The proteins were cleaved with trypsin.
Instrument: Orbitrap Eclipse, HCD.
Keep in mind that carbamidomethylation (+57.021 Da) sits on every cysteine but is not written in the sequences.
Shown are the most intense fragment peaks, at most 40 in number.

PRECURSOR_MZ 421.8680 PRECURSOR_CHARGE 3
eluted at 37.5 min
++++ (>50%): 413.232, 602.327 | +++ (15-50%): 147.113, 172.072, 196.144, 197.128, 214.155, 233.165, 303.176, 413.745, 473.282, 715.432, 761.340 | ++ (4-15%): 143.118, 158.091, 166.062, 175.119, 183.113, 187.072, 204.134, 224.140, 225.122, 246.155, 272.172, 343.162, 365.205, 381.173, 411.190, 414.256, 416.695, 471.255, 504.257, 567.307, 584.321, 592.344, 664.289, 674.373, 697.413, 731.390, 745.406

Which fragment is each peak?
y1 +K at 147.113, y4 +GHY at 504.257, y5 +C at 664.289, y6 +P at 761.340, y6^2 at 381.173, y7^2 +A at 416.695, a2 at 233.165

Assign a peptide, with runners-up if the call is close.
1) FLGNAPCGHYK [0.99]

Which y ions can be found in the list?
y1, y4, y5, y6 and y7.

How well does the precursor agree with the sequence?
The m/z calculates to 421.8695, so the error is -3.5 ppm.